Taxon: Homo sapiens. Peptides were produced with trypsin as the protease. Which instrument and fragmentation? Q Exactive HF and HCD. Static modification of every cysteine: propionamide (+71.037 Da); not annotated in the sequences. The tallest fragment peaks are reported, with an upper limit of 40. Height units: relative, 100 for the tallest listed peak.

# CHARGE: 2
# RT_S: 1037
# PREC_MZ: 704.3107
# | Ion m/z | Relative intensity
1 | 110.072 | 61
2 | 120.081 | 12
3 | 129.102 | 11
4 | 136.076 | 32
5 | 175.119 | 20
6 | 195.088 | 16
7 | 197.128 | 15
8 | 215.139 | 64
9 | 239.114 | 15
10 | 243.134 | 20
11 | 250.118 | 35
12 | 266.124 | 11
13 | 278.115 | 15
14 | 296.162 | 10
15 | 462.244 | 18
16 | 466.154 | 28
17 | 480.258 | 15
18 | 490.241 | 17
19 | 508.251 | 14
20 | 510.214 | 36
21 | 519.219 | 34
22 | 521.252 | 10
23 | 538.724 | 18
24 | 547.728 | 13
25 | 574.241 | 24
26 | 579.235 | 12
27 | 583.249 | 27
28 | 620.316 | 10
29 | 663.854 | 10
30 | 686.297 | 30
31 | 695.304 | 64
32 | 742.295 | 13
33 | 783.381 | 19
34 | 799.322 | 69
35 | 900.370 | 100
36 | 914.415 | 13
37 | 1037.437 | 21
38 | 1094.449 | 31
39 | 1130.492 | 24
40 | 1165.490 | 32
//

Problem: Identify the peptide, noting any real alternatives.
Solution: NYSEMYVTCAR
Est. probability: 0.90
Other possibilities: none in contention

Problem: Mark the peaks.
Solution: 136.076: imm Y | 175.119: y1 | 250.118: a2 | 278.115: b2 | 521.252: y4 | 620.316: y5 | 695.304: parent-H2O^2+ | 783.381: y6 | 914.415: y7 | 1130.492: y9